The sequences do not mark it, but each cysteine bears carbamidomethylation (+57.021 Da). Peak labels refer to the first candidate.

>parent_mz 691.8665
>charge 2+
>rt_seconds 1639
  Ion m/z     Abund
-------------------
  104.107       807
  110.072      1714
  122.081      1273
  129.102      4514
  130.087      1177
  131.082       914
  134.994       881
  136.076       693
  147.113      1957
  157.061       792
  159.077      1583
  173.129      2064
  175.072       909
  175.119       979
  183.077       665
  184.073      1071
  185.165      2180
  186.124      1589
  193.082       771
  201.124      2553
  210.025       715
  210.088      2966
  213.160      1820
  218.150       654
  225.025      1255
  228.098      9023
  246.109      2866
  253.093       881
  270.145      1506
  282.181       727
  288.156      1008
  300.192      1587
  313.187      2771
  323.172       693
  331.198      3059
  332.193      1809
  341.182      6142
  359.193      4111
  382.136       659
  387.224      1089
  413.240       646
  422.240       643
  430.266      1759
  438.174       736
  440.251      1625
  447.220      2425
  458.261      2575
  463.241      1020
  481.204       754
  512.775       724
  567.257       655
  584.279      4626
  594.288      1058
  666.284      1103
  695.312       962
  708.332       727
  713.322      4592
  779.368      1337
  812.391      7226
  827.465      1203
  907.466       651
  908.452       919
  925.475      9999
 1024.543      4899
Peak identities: y1 at 147.113, y2 at 218.150, y3 at 332.193, y4 at 447.220, y5 at 584.279, y6 at 713.322, y7 at 812.391, y8 at 925.475, y8++ at 463.241, y9 at 1024.543, y9++ at 512.775, b2 at 159.077, b3 at 246.109, b4 at 359.193, b5 at 458.261, y1-H2O at 129.102, y1-NH3 at 130.087, y2-NH3 at 201.124, y5-NH3 at 567.257, y6-H2O at 695.312, y8-H2O at 907.466, y8-NH3 at 908.452, b3-H2O at 228.098, b4-H2O at 341.182, b5-H2O at 440.251, a2 at 131.082, a4 at 331.198, a5 at 430.266, int(SS-H2O) at 157.061, int(SS) at 175.072, int(LV-CO) at 185.165, int(LV) at 213.160, int(HD) at 253.093, int(SSL-H2O) at 270.145, int(SLV-H2O) at 282.181, int(SSL) at 288.156, int(SLV) at 300.192, int(EHD) at 382.136, int(SSLV) at 387.224, int(HDNA) at 438.174, int(VEHD) at 481.204, immonium H at 110.072
Candidate sequences:
1. ASSLVIVEHDNAK 99%
Modifications: none
Calculated monoisotopic mass: 1381.7201 Da
Precursor error: -1.2 ppm
Intensity explained: 80%
Bond coverage: 11 of 12
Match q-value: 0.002
Termini: one end was not made by the enzyme

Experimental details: The sample was prepared from Macrostomum lignano. Proteolytic enzyme: trypsin. Instrument used: Q Exactive. Fragmentation used: HCD.